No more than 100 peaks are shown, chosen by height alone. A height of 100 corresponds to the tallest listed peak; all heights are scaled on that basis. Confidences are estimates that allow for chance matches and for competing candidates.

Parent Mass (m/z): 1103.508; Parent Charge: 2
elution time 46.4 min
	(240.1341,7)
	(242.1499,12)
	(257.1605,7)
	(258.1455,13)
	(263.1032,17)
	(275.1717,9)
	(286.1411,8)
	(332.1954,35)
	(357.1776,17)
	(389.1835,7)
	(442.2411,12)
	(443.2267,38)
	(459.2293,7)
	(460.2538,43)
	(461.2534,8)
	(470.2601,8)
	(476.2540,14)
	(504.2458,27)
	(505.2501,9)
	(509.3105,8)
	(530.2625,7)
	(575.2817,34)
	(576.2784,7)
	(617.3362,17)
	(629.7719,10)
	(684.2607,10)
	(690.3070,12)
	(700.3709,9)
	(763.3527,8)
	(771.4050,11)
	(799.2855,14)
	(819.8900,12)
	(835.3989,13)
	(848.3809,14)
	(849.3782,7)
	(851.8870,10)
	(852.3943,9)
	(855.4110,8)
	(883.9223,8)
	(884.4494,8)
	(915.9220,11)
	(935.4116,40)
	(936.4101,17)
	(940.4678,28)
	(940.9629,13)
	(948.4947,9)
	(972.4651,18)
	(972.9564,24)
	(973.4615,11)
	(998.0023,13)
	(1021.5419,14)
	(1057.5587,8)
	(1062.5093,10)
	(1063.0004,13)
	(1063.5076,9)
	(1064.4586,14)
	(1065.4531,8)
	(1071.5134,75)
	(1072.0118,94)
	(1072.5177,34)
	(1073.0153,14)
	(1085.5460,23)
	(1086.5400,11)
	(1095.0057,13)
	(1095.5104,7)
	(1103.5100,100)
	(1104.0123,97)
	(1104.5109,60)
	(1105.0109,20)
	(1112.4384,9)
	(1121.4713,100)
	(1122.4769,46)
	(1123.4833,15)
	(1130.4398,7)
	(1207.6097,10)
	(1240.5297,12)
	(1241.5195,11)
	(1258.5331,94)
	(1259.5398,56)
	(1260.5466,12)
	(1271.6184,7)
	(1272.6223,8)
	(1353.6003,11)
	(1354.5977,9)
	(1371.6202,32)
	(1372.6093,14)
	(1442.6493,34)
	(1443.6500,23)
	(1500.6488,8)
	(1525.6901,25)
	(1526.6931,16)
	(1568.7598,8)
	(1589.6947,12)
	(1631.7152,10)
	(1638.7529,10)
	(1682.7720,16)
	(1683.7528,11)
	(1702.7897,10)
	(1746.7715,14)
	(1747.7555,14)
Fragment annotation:
- 275.1717: y2
- 332.1954: y3
- 460.2538: y4
- 575.2817: y5
- 690.3070: y6
- 848.3809: y8
- 935.4116: y9
- 1064.4586: y10
- 1121.4713: y11
- 1258.5331: y12
- 629.7719: y12^2
- 1371.6202: y13
- 1442.6493: y14
- 1589.6947: y15
- 1702.7897: y16
- 851.8870: y16^2
- 915.9220: y18^2
- 972.4651: y19^2
- 263.1032: b2
- 504.2458: b5
- 617.3362: b6
- 835.3989: b8
- 948.4947: b9
- 1085.5460: b10
- 1271.6184: b12
- 1746.7715: b17
- 257.1605: y2-H2O
- 258.1455: y2-NH3
- 442.2411: y4-H2O
- 443.2267: y4-NH3
- 1240.5297: y12-H2O
- 1353.6003: y13-H2O
- 1525.6901: y15-CH4SO
- 819.8900: y16-CH4SO^2
- 883.9223: y18-CH4SO^2
- 940.4678: y19-CH4SO^2
- 700.3709: b7-CH4SO
- 771.4050: b8-CH4SO
- 1207.6097: b12-CH4SO
- 1682.7720: b17-CH4SO
- 476.2540: a5
- 1057.5587: a10
- 1071.5134: prec-CH4SO^2
- 1095.0057: prec-NH3^2
- 1103.5100: prec^2
- 242.1499: int(LGA)
- 286.1411: int(DLG)
- 357.1776: int(DLGA)
- 461.2534: y4+i
- 505.2501: b5+i
- 849.3782: y8+i
- 852.3943: y16^2+i
- 936.4101: y9+i
- 940.9629: y19-CH4SO^2+i
- 1065.4531: y10+i
- 1072.0118: prec-CH4SO^2+i
- 1072.5177: prec-CH4SO^2+2i
- 1073.0153: prec-CH4SO^2+3i
- 1086.5400: b10+i
- 1095.5104: prec-NH3^2+i
- 1104.0123: prec^2+i
- 1104.5109: prec^2+2i
- 1105.0109: prec^2+3i
- 1122.4769: y11+i
- 1123.4833: y11+2i
- 1259.5398: y12+i
- 1260.5466: y12+2i
- 1272.6223: b12+i
- 1354.5977: y13-H2O+i
- 1443.6500: y14+i
- 1526.6931: y15-CH4SO+i
Proposed peptide: FDLGALM[+15.9949]ALHGESGTDDQGQK [very strong]
Modified residues: oxidation on M7
Calculated monoisotopic mass: 2205.0008 Da
Explained intensity: 85%
Organism: Gibberella zeae
Observed mass: 2205.001 Da
Residues whose order the peaks leave open: F1-D2, G4-A5, G14-T15, Q20-K21

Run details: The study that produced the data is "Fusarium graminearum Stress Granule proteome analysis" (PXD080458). The origin of the sample is Fusarium graminearum. Experimental condition: extract: stress granule-enriched fraction. Digestion: trypsin. The measurements were made on Q Exactive.